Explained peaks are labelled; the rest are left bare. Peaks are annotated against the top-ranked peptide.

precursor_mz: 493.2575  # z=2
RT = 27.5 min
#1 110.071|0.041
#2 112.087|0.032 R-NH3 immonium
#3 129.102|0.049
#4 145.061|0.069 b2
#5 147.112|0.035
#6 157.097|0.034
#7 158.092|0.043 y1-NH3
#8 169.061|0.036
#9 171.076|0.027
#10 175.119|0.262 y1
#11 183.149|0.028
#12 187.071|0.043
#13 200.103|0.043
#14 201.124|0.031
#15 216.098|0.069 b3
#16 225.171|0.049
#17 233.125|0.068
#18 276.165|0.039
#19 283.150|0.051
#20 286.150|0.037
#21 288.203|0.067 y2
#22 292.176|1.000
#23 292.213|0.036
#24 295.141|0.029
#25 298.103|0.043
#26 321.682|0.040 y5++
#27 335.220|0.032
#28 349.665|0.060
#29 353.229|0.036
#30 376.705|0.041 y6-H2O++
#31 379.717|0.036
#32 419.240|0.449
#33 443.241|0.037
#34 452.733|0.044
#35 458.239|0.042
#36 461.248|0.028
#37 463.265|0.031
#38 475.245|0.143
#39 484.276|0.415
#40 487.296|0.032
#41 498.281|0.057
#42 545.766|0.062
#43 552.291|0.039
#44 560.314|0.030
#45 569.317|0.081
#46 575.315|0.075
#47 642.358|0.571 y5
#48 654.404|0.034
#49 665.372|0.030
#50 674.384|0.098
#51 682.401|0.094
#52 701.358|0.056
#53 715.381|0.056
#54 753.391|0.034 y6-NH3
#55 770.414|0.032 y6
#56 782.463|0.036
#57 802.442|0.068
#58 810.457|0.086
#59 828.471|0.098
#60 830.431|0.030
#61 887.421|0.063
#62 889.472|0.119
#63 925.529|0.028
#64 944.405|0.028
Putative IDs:
#1 SGAQPQEIR, almost certain
Mods: none
Formula: C40H68N14O15
Theoretical neutral mass: 984.4989 Da
Explained intensity: 22%
Backbone bonds with an ion: 5 of 8
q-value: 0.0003
Organism: Mycobacterium tuberculosis
Observed mass: 984.500 Da
Apparently also in the isolation window: RINNALQR [z=2] - y4 487.296, b4 498.281, b5 569.317, b6 682.401, y6 715.381, b7 810.457, y7 828.471

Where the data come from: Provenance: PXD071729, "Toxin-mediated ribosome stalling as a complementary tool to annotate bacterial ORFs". Sample organism: Mycobacterium tuberculosis H37Rv. The enzyme used for digestion was trypsin. Spectra from Orbitrap Eclipse.